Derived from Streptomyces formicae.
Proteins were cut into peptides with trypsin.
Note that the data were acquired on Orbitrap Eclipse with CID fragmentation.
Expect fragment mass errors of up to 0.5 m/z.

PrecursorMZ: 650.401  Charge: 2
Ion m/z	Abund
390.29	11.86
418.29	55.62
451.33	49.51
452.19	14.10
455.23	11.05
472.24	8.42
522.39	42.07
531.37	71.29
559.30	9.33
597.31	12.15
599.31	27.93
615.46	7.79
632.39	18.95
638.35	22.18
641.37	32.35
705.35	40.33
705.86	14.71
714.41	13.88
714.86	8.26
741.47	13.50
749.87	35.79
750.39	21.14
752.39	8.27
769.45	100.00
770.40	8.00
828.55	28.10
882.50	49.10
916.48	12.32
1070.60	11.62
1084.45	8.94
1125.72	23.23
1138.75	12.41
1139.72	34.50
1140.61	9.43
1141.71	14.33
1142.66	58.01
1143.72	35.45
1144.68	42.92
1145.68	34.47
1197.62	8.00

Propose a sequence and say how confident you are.
* [TMTpro]-LLPISPAER (prob. 0.99)

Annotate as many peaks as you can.
390.29 [a_1]; 418.29 [b_1]; 455.23 [y_4-NH3]; 472.24 [y_4]; 531.37 [b_2]; 559.30 [y_5]; 641.37 [prec-H2O^2+]; 741.47 [b_4]; 752.39 [y_7-NH3]; 769.45 [y_7]; 770.40 [y_7 M+1]; 828.55 [b_5]; 882.50 [y_8]; 1125.72 [b_8]

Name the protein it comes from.
Ribosomal protein uS12 methylthiotransferase RimO (rimO, A0ABY3WJX8), residues 136 to 144.

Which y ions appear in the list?
y4, y5, y7 and y8.